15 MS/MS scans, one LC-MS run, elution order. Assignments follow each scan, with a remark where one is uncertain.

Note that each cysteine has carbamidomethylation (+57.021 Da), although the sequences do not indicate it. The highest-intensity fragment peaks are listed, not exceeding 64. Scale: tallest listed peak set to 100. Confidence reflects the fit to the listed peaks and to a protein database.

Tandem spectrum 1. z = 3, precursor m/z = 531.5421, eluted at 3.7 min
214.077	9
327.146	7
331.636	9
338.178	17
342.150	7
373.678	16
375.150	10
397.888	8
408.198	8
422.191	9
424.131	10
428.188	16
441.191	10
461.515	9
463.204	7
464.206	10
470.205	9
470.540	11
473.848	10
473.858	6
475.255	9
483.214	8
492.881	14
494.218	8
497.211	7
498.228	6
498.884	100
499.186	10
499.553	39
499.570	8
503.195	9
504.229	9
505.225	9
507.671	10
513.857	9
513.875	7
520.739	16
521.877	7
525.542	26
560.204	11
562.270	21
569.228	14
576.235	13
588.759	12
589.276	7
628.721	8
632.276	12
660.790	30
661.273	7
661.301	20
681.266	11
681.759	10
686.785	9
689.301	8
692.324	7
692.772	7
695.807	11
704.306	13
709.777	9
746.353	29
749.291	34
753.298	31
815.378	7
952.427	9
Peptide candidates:
1. SSGSHSHS[+79.9663]PSSHYR, 80%
2. SSGSHS[+79.9663]HSPSSHYR, 15%
Marked peaks (first sequence): y2 +YR = 338.178; y4 +SH = 562.270; y6 +PS = 746.353; y6++ = 373.678; y9++ +SHS[+79.9663] = 569.228; y11++ +SH = 681.266; y12++ +G = 709.777; y13++ +S = 753.298; b8++ = 424.131; y5-NH3 = 632.276; y7-H3PO4 = 815.378; y7-H3PO4++ = 408.198; y8-H3PO4 = 952.427; y10-H3PO4++ = 588.759; y12-H3PO4++ = 660.790; y13-H3PO4++ = 704.306; b3-H2O = 214.077; b7-H2O++ = 331.636; b8-H3PO4 = 749.291; b8-H3PO4++ = 375.150; parent-H3PO4+++ = 498.884; parent-H2O+++ = 525.542

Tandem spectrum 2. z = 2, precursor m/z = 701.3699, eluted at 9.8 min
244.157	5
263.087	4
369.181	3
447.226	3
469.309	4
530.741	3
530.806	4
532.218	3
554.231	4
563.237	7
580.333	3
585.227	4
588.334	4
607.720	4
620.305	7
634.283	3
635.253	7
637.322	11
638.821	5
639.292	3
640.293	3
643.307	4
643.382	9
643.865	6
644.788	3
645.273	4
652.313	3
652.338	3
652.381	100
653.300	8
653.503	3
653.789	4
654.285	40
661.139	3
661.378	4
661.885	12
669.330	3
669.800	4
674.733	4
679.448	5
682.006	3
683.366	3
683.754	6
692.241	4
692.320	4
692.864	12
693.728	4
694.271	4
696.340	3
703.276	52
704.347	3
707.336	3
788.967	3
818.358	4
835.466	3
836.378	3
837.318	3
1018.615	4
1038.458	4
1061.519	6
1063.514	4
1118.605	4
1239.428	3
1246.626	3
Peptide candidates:
1. RES[+79.9663]GGRPIKPPK, 90%
Marked peaks: y4 = 469.309; y6 +PI = 679.448; b9 = 1061.519; y10-H3PO4 = 1018.615; b8-H3PO4 = 835.466; b10-H3PO4++ = 530.806; parent-H3PO4++ = 652.381; parent-NH3++ = 692.864

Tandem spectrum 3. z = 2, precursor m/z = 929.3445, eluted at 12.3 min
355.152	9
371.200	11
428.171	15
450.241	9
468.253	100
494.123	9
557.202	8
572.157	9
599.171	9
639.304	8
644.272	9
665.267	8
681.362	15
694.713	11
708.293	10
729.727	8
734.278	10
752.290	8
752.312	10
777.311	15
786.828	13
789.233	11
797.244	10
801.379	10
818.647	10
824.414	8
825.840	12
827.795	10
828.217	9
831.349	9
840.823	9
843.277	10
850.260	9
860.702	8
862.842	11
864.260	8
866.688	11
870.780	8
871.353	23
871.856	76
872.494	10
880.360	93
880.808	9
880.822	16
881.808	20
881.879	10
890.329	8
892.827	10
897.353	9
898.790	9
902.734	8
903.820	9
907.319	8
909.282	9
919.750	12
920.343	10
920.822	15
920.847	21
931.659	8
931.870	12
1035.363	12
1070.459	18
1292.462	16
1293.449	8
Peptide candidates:
1. S[+79.9663]TSSETDCNDNVPSHK, 35%
2. STSS[+79.9663]ETDCNDNVPSHK, 20%
3. STS[+79.9663]SETDCNDNVPSHK, 20%
4. ST[+79.9663]SSETDCNDNVPSHK, 10%
Marked peaks (first sequence): y3 +SHK = 371.200; y4 +P = 468.253; y6 +NV = 681.362; y9 +CND = 1070.459; y12++ +ETD = 708.293; b5 = 572.157; y4-H2O = 450.241; b12-H3PO4 = 1292.462; parent-H3PO4++ = 880.360; parent-H2O++ = 920.343; parent-NH3++ = 920.822; parent-H2O++ isotope = 920.847

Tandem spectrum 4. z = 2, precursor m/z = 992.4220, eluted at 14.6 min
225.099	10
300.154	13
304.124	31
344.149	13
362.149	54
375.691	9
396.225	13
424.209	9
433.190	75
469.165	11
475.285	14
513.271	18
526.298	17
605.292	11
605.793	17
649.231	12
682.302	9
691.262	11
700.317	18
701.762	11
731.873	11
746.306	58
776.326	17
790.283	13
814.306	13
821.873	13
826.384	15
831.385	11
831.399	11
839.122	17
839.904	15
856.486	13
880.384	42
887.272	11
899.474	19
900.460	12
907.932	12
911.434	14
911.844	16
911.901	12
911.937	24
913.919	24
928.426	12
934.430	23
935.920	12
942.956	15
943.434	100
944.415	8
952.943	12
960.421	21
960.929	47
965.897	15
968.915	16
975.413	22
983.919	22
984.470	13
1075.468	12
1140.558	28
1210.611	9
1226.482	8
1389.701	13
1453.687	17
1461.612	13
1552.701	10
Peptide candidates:
1. SHHAPM[+15.9949]S[+79.9663]PGSSGGGGQPLAR, 85%
2. something unlisted, 15%
Marked peaks: y10 = 899.474; y13 +PGS = 1140.558; y16++ +PM[+15.9949]S[+79.9663] = 776.326; y18++ +HA = 880.384; b2 +SH = 225.099; b4 +HA = 433.190; y14-H3PO4++ = 605.292; y16-H3PO4 = 1453.687; y18-H3PO4++ = 831.399; b3-H2O = 344.149; b7-H3PO4 = 746.306; parent-H3PO4++ = 943.434; parent-CH4SO++ = 960.421; parent-NH3++ = 983.919; int. GQPL = 396.225; parent-CH4SO++ isotope = 960.929

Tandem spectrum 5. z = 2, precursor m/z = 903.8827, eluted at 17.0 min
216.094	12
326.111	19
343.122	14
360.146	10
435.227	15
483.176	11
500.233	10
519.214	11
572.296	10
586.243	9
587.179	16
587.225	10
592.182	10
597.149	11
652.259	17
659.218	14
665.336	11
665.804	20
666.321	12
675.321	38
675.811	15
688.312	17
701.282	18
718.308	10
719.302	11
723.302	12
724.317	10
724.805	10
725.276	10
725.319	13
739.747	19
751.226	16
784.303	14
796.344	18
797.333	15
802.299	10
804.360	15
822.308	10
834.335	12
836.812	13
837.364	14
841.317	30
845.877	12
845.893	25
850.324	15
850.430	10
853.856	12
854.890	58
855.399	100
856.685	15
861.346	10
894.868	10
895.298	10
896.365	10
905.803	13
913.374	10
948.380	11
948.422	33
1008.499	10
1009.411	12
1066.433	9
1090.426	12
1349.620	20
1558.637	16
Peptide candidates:
1. SQGSPEDSAPQASPGPS[+79.9663]K, 60%
2. SQGSPEDSAPQAS[+79.9663]PGPSK, 30%
Marked peaks (first sequence): y6 = 652.259; y7 +A = 723.302; y9 +PQ = 948.422; y14++ = 724.317; y16++ +GS = 796.344; b2 +SQ = 216.094; b4 +GS = 360.146; b6 +PE = 586.243; b7 +D = 701.282; y8-NH3 = 834.335; y9-H3PO4 = 850.430; y11-H3PO4 = 1008.499; y14-H3PO4 = 1349.620; y14-H3PO4++ = 675.321; b4-NH3 = 343.122; b9-H2O = 841.317; b11-H2O = 1066.433; parent-H3PO4++ = 854.890; parent-H2O++ = 894.868; parent-H3PO4++ isotope = 855.399

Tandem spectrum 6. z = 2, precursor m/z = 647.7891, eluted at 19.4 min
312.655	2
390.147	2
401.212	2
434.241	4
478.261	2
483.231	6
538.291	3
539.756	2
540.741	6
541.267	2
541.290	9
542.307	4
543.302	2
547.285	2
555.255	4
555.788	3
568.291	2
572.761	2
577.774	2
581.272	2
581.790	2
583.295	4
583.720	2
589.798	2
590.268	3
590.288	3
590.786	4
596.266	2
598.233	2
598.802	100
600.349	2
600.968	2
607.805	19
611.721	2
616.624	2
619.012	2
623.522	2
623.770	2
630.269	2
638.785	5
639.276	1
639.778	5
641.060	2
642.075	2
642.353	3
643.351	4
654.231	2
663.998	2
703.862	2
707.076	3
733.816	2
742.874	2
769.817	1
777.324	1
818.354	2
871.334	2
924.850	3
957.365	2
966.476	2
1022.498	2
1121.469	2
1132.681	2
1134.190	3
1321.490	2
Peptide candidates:
1. DVDS[+79.9663]RPEIQR, 99%
Marked peaks: y5 = 642.353; y7++ +S[+79.9663]R = 483.231; y8++ +D = 540.741; y9++ +V = 590.288; y7-H3PO4++ = 434.241; y9-H3PO4++ = 541.290; y9-H2O++ = 581.272; b5-H3PO4 = 555.255; b9-H3PO4 = 1022.498; parent-H3PO4++ = 598.802; parent-H2O++ = 638.785; parent-NH3++ = 639.276

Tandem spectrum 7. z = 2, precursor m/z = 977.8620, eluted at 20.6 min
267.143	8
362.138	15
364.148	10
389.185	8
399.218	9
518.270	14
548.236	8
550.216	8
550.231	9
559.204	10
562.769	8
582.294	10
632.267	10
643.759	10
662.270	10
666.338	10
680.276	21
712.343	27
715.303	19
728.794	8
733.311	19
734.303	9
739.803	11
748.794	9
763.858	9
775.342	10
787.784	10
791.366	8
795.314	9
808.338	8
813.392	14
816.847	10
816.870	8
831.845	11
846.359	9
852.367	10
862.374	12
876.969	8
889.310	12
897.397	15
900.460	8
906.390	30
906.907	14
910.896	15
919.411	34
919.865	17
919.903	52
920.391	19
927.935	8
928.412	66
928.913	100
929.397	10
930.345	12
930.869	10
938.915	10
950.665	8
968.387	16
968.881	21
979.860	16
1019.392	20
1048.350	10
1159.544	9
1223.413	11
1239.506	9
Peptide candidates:
1. METVSNASS[+79.9663]SSNPSS[+79.9663]PGR, 30%
2. METVSNASSS[+79.9663]SNPSS[+79.9663]PGR, 15%
3. METVSNAS[+79.9663]SSSNPSS[+79.9663]PGR, 15%
4. METVSNASSSS[+79.9663]NPSS[+79.9663]PGR, 10%
5. something unlisted, 30%
Marked peaks (first sequence): y6 = 680.276; y9 +SSN = 968.387; b3 +MET = 362.138; b5 +VS = 548.236; b6 +N = 662.270; b7 +A = 733.311; y6-H3PO4 = 582.294; b7-H2O = 715.303

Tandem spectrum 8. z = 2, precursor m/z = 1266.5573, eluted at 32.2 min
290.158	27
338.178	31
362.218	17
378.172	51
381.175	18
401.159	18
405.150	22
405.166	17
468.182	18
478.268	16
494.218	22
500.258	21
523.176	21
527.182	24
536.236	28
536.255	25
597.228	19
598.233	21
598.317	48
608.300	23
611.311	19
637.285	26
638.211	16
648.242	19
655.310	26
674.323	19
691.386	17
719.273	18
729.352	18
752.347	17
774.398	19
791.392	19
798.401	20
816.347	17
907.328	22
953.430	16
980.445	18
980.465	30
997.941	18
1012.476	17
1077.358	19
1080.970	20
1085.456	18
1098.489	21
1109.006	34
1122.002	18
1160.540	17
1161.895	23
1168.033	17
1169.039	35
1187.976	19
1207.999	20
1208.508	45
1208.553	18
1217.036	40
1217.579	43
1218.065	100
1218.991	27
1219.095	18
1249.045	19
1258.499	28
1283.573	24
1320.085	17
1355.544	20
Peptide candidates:
1. SHISETPLDSESPQQAEVS[+79.9663]PDAK, 90%
Marked peaks: y5 = 597.228; b3 +SHI = 338.178; b6 +SET = 655.310; b7 +P = 752.347; b9 +LD = 980.465; b12 +SES = 1283.573; y6-H3PO4 = 598.317; y8-H3PO4 = 798.401; b5-H2O = 536.255; b6-H2O = 637.285; b21-H3PO4++ = 1109.006; parent-H3PO4++ = 1217.579

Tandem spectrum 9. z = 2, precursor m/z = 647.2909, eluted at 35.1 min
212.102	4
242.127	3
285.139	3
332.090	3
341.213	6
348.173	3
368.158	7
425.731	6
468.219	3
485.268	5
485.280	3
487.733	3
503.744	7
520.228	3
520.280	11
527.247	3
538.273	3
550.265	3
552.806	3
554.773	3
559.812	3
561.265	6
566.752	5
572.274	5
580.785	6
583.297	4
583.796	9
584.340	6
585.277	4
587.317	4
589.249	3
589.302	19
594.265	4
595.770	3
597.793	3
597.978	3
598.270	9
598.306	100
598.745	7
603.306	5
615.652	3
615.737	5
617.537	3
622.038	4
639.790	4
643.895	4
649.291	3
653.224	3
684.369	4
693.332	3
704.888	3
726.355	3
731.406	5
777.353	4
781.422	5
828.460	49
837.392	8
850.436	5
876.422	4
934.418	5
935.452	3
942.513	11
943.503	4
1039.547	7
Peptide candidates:
1. SS[+79.9663]PNPFVGSPPK, 60%
2. S[+79.9663]SPNPFVGSPPK, 35%
Marked peaks (first sequence): y3 +PPK = 341.213; y5 +GS = 485.268; y6 +V = 584.340; y7 +F = 731.406; y8 +P = 828.460; y9 +N = 942.513; y10 +P = 1039.547; y10++ = 520.280; b4-H3PO4 = 368.158; parent-H3PO4++ = 598.306; int. PN = 212.102

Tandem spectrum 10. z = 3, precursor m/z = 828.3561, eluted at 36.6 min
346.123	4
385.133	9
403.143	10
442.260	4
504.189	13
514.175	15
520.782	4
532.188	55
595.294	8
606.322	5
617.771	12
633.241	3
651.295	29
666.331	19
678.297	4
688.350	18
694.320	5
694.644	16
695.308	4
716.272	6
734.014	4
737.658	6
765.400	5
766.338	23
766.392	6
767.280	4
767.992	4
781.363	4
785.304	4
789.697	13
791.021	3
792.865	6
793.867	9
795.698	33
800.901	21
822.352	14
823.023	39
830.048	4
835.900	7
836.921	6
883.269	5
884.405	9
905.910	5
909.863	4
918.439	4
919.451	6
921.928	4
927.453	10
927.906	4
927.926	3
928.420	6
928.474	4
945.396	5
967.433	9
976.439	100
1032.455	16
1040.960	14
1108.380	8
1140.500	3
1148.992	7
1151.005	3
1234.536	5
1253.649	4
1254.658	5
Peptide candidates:
1. GESEEPSS[+79.9663]PQSLCHLVAPGHER, 90%
Marked peaks: y5 = 595.294; y6 +A = 666.331; y7 +V = 765.400; y12++ = 688.350; y14++ +PQ = 800.901; y15++ +S[+79.9663] = 884.405; y16++ +S = 927.926; y17++ +P = 976.439; y18++ +E = 1040.960; y20++ +SE = 1148.992; y20+++ = 766.338; b4 = 403.143; b5 +E = 532.188; b7 +PS = 716.272; b8 +S[+79.9663] = 883.269; b10 +PQ = 1108.380; y17-H3PO4++ = 927.453; y17-H2O++ = 967.433; y18-NH3++ = 1032.455; y20-NH3++ = 1140.500; b4-H2O = 385.133; b5-H2O = 514.175; a5 = 504.189; parent-H3PO4+++ = 795.698; parent-H2O+++ = 822.352; int. ESE = 346.123; y16++ isotope = 928.420

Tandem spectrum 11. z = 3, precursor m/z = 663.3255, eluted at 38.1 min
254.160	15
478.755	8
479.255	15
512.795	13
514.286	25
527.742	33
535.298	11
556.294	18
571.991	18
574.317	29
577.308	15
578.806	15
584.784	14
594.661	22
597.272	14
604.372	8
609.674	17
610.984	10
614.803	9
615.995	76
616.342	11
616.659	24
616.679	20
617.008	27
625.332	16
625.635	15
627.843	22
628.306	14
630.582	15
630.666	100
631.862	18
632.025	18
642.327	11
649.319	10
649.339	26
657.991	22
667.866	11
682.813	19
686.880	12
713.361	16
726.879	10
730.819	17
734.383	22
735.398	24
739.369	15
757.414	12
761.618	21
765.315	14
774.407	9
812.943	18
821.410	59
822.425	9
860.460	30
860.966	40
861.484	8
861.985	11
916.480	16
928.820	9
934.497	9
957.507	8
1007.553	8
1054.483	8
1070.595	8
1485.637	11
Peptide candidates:
1. ST[+79.9663]PGLRPQHLSGLEM[+15.9949]IR, 60%
2. S[+79.9663]TPGLRPQHLSGLEM[+15.9949]IR, 30%
Marked peaks (first sequence): y6 = 734.383; y7 +S = 821.410; y8 +L = 934.497; y12++ = 726.879; y15++ +PGL = 860.460; b9 = 1054.483; b9++ = 527.742; y7-CH4SO = 757.414; y8-H2O = 916.480; y9-CH4SO = 1007.553; b9-H3PO4++ = 478.755; b10-H3PO4++ = 535.298; b11-H3PO4++ = 578.806; parent-H3PO4+++ = 630.666; y15++ isotope = 860.966

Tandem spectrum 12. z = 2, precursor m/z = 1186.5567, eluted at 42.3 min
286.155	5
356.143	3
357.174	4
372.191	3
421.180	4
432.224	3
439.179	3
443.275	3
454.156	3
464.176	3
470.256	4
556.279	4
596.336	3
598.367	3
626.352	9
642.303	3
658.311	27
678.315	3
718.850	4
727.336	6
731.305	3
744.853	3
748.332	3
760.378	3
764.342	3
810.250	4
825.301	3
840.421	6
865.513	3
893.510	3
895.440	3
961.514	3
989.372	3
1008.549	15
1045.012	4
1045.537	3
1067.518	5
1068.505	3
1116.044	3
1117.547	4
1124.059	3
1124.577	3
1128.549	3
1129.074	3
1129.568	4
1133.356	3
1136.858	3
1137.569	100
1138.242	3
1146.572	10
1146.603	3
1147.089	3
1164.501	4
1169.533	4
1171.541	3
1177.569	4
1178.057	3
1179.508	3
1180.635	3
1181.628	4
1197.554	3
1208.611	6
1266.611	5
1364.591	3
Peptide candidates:
1. GEAVLRPGLDAEPELS[+79.9663]PEEQR, 99%
Marked peaks: y3 +EQR = 432.224; y5 +PE = 658.311; y6 +S[+79.9663] = 825.301; y9 +PEL = 1164.501; y11 +AE = 1364.591; b4 = 357.174; b5 +L = 470.256; b6 +R = 626.352; b9 +PGL = 893.510; b10 +D = 1008.549; b12 +AE = 1208.611; y2-NH3 = 286.155; y6-H3PO4 = 727.336; y7-H3PO4 = 840.421; y11-H3PO4 = 1266.611; y12-H2O++ = 731.305; a9 = 865.513; parent-H3PO4++ = 1137.569; parent-H2O++ = 1177.569; parent-NH3++ = 1178.057; int. EPE = 356.143

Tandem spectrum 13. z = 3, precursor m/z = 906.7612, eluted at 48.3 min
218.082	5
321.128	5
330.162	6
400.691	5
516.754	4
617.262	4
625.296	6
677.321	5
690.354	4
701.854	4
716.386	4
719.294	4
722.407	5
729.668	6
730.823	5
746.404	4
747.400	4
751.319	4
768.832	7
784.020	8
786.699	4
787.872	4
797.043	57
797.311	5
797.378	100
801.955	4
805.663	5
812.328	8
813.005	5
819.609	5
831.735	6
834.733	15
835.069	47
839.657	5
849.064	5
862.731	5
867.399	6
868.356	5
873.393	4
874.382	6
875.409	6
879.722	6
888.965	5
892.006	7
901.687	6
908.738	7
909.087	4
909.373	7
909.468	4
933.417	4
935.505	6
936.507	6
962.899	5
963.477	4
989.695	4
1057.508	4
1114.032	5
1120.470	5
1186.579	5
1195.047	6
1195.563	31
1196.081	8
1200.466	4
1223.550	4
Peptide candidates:
1. SELPY[+79.9663]EELWLEEGKPSHQPLTR, 35%
2. S[+79.9663]ELPYEELWLEEGKPSHQPLTR, 25%
3. something unlisted, 40%
Marked peaks (first sequence): y8 = 935.505; y13++ = 746.404; y19++ = 1195.047; y19+++ = 797.043; b3 +SEL = 330.162; y19+++ isotope = 797.378; y8 isotope = 936.507

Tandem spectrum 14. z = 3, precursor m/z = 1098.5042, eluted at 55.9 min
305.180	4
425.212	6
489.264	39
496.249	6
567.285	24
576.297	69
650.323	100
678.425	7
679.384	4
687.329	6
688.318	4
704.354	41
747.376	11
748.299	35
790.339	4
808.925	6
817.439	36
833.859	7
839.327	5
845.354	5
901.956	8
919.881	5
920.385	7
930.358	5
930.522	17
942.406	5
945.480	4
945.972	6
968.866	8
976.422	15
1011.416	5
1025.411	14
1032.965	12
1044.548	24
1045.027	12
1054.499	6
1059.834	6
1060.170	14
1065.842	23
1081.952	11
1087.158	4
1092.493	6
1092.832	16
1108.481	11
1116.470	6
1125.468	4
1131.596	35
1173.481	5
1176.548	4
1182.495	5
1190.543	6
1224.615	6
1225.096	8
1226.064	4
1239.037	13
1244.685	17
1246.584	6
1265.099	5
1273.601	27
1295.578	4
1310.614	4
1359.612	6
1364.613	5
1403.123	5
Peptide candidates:
1. HSVTAAT[+79.9663]PPPS[+79.9663]PTSGESGDLLSNLLQSPSSAK, 90%
2. HSVTAAT[+79.9663]PPPSPTS[+79.9663]GESGDLLSNLLQSPSSAK, 5%
Marked peaks (first sequence): y3 +SAK = 305.180; y5 +PS = 489.264; y6 +S = 576.297; y7 +Q = 704.354; y8 +L = 817.439; y9 +L = 930.522; y11 +SN = 1131.596; y12 +L = 1244.685; y13++ +L = 679.384; y16++ +SGD = 808.925; y18++ +GE = 901.956; y19++ +S = 945.480; y23++ = 1176.548; y25++ +PP = 1273.601; b4 = 425.212; b5 +A = 496.249; b6 +A = 567.285; b7 +T[+79.9663] = 748.299; b8 +P = 845.354; b9 +P = 942.406; b16++ = 839.327; b19++ +SGD = 968.866; b20++ +L = 1025.411; b21++ +L = 1081.952; b22++ +S = 1125.468; b23++ +N = 1182.495; b24++ +L = 1239.037; b25++ +L = 1295.578; b26++ +Q = 1359.612; b27++ +S = 1403.123; y7-NH3 = 687.329; y25-H3PO4++ = 1224.615; y25-NH3++ = 1265.099; b7-H3PO4 = 650.323; b8-H3PO4 = 747.376; b11-H3PO4 = 1108.481; b16-H3PO4++ = 790.339; b17-H3PO4++ = 833.859; b19-H3PO4++ = 919.881; b20-H3PO4++ = 976.422; b21-H3PO4++ = 1032.965; b22-H2O++ = 1116.470; b23-H2O++ = 1173.481; b25-H3PO4++ = 1246.584; b26-H3PO4++ = 1310.614; parent-H3PO4+++ = 1065.842; parent-H2O+++ = 1092.493; parent-NH3+++ = 1092.832; b19-H3PO4++ isotope = 920.385

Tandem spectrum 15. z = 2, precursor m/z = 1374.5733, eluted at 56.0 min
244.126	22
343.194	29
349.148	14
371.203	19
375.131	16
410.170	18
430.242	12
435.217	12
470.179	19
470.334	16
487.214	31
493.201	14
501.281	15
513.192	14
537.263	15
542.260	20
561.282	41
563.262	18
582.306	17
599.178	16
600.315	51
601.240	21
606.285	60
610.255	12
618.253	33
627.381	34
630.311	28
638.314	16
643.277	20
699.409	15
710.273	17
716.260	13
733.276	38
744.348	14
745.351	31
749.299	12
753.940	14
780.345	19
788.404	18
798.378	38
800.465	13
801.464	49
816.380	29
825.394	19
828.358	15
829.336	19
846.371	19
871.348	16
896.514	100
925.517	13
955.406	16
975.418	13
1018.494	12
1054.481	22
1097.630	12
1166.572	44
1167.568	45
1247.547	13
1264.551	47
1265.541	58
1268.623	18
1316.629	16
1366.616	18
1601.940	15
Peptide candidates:
1. SGVDQMDLFGDMSTPPDLNS[+79.9663]PTESK, 90%
Marked peaks: y5 = 561.282; y8 +LNS[+79.9663] = 955.406; y11 +PPD = 1264.551; b3 +SGV = 244.126; b5 +DQ = 487.214; b6 +M = 618.253; b7 +D = 733.276; b8 +L = 846.371; y6-H3PO4 = 630.311; y6-H2O = 710.273; y7-H3PO4 = 744.348; y11-H3PO4 = 1166.572; b5-NH3 = 470.179; b6-NH3 = 601.240; b7-NH3 = 716.260; b8-H2O = 828.358; b8-NH3 = 829.336; b9-H2O = 975.418; int. DQM = 375.131; int. PPDLN = 537.263; y11-H3PO4 isotope = 1167.568

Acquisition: The material is from Homo sapiens. Protease: trypsin. The spectra were recorded on autoflex.